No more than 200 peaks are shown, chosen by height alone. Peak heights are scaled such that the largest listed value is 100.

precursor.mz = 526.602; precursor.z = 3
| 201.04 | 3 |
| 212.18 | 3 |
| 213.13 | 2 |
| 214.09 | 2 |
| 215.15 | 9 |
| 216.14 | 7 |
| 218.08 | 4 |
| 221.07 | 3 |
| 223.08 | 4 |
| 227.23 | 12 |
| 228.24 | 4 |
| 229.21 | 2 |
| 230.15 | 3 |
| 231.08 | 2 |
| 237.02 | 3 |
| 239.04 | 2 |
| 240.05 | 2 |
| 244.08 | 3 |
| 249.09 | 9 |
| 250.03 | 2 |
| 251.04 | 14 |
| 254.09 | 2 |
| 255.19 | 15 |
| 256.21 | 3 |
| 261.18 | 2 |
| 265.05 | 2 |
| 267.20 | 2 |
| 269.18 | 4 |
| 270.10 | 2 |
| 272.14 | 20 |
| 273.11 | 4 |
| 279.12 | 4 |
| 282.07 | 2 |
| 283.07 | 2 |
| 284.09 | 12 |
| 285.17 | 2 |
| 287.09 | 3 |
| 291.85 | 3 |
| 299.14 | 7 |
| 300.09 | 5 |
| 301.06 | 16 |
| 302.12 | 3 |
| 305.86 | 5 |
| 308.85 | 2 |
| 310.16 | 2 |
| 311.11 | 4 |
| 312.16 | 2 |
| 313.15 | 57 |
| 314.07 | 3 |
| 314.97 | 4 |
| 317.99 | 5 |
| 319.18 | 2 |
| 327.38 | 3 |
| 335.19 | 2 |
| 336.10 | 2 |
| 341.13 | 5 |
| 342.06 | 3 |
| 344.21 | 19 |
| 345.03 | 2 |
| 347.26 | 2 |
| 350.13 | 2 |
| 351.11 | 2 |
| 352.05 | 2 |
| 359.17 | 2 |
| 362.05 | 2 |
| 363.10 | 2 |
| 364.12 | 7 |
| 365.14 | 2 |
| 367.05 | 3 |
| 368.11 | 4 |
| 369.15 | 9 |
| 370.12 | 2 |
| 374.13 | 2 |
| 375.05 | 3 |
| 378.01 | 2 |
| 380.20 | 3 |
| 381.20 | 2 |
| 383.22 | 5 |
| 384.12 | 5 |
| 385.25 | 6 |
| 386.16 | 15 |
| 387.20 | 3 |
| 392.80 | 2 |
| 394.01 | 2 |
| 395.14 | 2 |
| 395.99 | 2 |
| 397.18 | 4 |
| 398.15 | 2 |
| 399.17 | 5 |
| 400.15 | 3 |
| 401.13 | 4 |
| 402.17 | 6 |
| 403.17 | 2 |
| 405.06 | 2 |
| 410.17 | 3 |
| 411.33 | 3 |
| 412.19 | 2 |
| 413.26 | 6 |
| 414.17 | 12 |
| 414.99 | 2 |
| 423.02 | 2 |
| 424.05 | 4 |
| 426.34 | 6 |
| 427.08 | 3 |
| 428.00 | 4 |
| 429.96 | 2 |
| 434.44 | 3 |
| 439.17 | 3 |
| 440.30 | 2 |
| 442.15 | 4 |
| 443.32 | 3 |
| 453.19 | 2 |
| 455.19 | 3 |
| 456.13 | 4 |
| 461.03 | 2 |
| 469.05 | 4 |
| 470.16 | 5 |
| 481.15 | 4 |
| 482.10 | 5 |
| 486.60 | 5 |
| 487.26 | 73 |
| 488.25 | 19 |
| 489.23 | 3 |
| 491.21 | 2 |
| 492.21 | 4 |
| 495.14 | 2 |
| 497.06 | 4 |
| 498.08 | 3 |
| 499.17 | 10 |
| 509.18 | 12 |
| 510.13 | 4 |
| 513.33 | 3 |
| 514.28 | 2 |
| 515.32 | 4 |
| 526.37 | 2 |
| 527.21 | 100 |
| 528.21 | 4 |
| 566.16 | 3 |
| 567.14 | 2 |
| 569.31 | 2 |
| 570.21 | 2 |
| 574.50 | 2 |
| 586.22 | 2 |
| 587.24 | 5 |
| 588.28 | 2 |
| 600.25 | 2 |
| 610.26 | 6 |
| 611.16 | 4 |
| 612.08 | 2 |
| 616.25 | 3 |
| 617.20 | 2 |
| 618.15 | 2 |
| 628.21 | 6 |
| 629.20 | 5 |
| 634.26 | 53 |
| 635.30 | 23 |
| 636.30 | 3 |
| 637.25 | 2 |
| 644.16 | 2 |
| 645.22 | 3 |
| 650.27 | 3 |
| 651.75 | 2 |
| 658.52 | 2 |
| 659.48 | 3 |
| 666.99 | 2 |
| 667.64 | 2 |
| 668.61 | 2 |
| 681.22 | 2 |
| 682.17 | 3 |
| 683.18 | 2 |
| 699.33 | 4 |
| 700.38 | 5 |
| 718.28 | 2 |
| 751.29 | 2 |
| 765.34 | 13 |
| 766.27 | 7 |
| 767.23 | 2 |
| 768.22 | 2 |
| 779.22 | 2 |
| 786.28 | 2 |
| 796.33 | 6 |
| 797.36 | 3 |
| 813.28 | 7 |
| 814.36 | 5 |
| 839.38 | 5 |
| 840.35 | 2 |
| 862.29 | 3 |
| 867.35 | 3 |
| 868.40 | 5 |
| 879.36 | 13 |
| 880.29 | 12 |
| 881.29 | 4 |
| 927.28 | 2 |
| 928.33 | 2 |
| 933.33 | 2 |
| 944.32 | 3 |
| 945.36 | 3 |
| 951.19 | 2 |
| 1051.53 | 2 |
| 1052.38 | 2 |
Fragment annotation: 272.14 -> y2 +PR; 386.16 -> y3 +N; 487.26 -> y4 +T; 634.26 -> y5 +F; 765.34 -> y6 +M; 879.36 -> y7 +N; 227.23 -> b2 +LL; 413.26 -> b3 +W; 628.21 -> b5 +NT; 699.33 -> b6 +A; 813.28 -> b7 +N; 369.15 -> y3-NH3; 509.18 -> b4-H2O; 610.26 -> b5-H2O; 385.25 -> a3; 370.12 -> y3-NH3 M+1; 387.20 -> y3 M+1; 488.25 -> y4 M+1; 510.13 -> b4-H2O M+1; 635.30 -> y5 M+1; 766.27 -> y6 M+1; 814.36 -> b7 M+1
Peptide: LLWNTANMFTNPR
Certainty: firm, 99%
PTMs: none | Formula: C71H108N20O19S | Intensity explained: 29% | Protein: Xylose isomerase (xylA, P0CI80) | Residues: 143-155 | Species: Bacillus subtilis | Precursor neutral mass: 1576.784 Da | Residues the ladder does not order: N4-T5, P12-R13

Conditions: The sample was obtained from Bacillus subtilis subsp. subtilis NCIB 3610 = ATCC 6051 = DSM 10. Conditions of this sample: strain: NCIB 3610; material: pellicle biofilm cells; time: 32 h. For digestion, trypsin was used. Peptides were fragmented with HCD. Low-resolution MS/MS; allow 0.5 m/z on fragment masses.